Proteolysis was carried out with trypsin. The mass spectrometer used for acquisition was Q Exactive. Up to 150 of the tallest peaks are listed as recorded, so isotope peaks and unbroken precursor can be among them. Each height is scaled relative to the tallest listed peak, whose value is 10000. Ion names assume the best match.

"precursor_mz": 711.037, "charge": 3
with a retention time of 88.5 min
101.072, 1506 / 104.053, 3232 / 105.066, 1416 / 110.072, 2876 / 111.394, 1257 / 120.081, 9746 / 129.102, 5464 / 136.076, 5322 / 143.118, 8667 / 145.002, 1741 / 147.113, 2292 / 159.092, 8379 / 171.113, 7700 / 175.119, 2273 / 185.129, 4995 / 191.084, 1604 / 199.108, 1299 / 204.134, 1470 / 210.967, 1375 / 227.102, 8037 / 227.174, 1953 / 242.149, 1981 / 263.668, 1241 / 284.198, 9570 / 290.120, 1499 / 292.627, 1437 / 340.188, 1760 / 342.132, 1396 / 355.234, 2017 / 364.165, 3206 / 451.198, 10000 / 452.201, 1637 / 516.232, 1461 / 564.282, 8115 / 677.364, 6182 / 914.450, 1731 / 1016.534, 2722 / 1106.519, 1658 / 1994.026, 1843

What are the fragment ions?
147.11 -> y1, 204.13 -> y2, 364.17 -> y3, 451.20 -> y4, 564.28 -> y5, 677.36 -> y6, 1016.53 -> y9, 171.11 -> b2, 284.20 -> b3, 355.23 -> b4, 129.10 -> y1-H2O, 143.12 -> a2, 185.13 -> int. LA, 199.11 -> int. PE-CO, 227.10 -> int. PE, 227.17 -> int. IL, 242.15 -> int. AVA, 340.19 -> int. PEL, 342.13 -> int. DPE, 104.05 -> imm(M), 159.09 -> imm(W), 452.20 -> y4 13C

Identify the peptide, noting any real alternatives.
GILAVAWSMADPELLLSC[Carbamidomethyl]GK, 99%

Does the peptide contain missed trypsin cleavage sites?
Zero missed sites.

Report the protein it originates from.
Protein transport protein Sec31A (Sec31a, Q3UPL0), residues 262 to 281.